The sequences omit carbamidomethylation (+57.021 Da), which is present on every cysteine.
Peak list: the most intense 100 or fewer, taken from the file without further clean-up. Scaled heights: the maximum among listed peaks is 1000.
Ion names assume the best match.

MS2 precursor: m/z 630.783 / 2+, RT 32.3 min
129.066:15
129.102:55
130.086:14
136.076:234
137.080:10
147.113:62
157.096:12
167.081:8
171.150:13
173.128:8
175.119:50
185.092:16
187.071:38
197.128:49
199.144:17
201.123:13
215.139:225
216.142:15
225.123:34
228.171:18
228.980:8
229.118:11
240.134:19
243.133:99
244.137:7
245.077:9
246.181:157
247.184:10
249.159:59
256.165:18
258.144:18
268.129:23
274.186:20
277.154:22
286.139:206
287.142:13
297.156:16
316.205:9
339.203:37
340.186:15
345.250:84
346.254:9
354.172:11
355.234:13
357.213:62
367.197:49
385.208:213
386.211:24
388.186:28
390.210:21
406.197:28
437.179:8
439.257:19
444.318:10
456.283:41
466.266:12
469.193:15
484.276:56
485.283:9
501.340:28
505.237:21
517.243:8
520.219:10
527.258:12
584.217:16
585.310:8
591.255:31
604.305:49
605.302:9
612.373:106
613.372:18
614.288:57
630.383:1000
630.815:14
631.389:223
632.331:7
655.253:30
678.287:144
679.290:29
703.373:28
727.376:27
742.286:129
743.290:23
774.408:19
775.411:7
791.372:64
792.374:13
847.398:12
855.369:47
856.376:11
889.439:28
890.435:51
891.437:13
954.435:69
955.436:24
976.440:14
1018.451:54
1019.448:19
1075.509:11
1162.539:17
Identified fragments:
136.076 → imm Y
137.080 → imm Y 13C
175.119 → y1
215.139 → a2
216.142 → a2 13C
225.123 → b2-H2O
243.133 → b2
244.137 → b2 13C
388.186 → b3-H2O
406.197 → b3
437.179 → y3
520.219 → y4-CH4SO
584.217 → y4
591.255 → y5-CH4SO
655.253 → y5
678.287 → y6-CH4SO
679.290 → y6-CH4SO 13C
742.286 → y6
743.290 → y6 13C
791.372 → y7-CH4SO
792.374 → y7-CH4SO 13C
855.369 → y7
856.376 → y7 13C
954.435 → y8-CH4SO
955.436 → y8-CH4SO 13C
Interpretation: EIYLSAM(+15.99)M(+15.99)DR (0.99)
Mods: oxidation on M7 and oxidation on M8; Theoretical neutral mass: 1259.5526 Da; Intensity explained: 28%; Cleavages seen: 7 of 9; Measured neutral mass: 1259.551 Da; Order not shown by the fragments: E1-I2, M8-D9

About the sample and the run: Experimental condition: organism: Metallosphaera javensis; material: whole cells; treatment: none (host monoculture). The peptides result from digestion with trypsin. How were the spectra acquired? On Orbitrap Exploris 480, using HCD.